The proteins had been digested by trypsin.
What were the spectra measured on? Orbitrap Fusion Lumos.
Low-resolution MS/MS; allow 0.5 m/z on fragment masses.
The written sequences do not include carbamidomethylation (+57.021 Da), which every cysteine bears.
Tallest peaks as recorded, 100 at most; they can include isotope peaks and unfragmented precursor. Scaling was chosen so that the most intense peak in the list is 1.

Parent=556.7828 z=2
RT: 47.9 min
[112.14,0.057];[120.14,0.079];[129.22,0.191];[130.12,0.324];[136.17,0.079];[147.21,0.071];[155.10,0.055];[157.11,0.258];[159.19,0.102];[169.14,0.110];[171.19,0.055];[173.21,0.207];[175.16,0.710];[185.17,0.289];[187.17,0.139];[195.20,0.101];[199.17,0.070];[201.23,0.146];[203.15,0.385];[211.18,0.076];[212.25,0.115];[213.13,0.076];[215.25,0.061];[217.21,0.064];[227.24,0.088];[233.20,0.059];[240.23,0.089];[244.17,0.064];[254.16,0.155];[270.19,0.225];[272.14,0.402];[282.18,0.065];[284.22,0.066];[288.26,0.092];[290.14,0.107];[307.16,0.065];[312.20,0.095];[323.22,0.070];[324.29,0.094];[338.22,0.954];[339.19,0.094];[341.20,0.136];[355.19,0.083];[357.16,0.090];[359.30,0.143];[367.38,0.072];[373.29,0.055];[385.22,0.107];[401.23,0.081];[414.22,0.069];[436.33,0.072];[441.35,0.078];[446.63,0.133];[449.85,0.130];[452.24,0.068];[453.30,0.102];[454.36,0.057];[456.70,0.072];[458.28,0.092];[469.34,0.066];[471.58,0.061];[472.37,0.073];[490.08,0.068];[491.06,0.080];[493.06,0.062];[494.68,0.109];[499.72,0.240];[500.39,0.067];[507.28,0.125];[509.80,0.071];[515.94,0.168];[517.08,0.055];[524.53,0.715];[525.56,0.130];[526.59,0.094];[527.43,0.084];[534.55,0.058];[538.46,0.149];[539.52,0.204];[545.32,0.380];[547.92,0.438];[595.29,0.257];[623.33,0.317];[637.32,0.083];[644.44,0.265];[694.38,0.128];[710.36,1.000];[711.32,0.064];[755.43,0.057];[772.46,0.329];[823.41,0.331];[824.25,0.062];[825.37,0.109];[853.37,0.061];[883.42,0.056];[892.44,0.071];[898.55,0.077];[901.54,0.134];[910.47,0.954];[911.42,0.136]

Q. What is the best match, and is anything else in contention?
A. TTSLSVADYR
P(correct): 0.99
Other possibilities: nothing close

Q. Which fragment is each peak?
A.
136.17  immonium Y
157.11  y1-18
175.16  y1 or a2
185.17  b2-18
203.15  b2
272.14  b3-18
290.14  b3
312.20  y5^2
338.22  y2
385.22  b4-18
453.30  y3
507.28  y4-17
547.92  precursor-18^2
623.33  y5
710.36  y6
711.32  y6 iso1
823.41  y7
824.25  y7 iso1
892.44  y8-18
910.47  y8
911.42  y8 iso1